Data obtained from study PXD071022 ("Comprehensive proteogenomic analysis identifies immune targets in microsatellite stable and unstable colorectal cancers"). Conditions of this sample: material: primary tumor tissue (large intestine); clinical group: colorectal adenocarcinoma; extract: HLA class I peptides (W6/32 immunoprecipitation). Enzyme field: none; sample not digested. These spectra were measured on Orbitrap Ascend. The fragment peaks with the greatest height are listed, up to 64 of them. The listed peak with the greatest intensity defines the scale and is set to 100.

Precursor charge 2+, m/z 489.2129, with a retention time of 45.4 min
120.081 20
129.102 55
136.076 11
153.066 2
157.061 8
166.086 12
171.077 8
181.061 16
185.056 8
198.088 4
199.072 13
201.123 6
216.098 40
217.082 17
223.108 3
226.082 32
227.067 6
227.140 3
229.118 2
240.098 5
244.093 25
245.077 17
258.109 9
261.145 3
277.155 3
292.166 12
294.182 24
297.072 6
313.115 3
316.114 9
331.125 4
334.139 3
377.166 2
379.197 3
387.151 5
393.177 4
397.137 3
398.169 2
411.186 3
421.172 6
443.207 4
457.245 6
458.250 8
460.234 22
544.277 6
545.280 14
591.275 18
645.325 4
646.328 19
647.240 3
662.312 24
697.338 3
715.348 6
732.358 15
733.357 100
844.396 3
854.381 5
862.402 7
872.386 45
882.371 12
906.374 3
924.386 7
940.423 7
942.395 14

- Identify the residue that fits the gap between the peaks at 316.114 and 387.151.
  That is a gap of 71.037, so it matches alanine (A) (residue mass 71.037).

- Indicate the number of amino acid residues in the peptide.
  Its length is 9 residues.

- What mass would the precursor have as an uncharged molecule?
  Mass (neutral) 976.411 Da, computed as (m/z − 1.00728) × 2.

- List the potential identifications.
  DEAAMPRGM
Chance of being right: 99%

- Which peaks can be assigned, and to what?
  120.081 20 ?
129.102 55 ?
136.076 11 ?
153.066 2 ?
157.061 8 ?
166.086 12 ?
171.077 8 ?
181.061 16 ?
185.056 8 ?
198.088 4 ?
199.072 13 ?
201.123 6 ?
216.098 40 ?
217.082 17 a2
223.108 3 ?
226.082 32 ?
227.067 6 b2-H2O
227.140 3 ?
229.118 2 ?
240.098 5 ?
244.093 25 ?
245.077 17 b2
258.109 9 ?
261.145 3 ?
277.155 3 ?
292.166 12 ?
294.182 24 ?
297.072 6 ?
313.115 3 ?
316.114 9 b3
331.125 4 ?
334.139 3 ?
377.166 2 ?
379.197 3 ?
387.151 5 b4
393.177 4 ?
397.137 3 ?
398.169 2 ?
411.186 3 ?
421.172 6 ?
443.207 4 y4-NH3
457.245 6 ?
458.250 8 ?
460.234 22 y4
544.277 6 ?
545.280 14 ?
591.275 18 y5
645.325 4 ?
646.328 19 ?
647.240 3 ?
662.312 24 y6
697.338 3 ?
715.348 6 ?
732.358 15 ?
733.357 100 ?
844.396 3 ?
854.381 5 ?
862.402 7 ?
872.386 45 ?
882.371 12 ?
906.374 3 ?
924.386 7 ?
940.423 7 ?
942.395 14 ?
Looks chimeric with: NESTSYKF [z=2] - y1 166.086, b2 244.093, y2 294.182, b3 331.125, y3 457.245, y4 544.277, y5 645.325, y6 732.358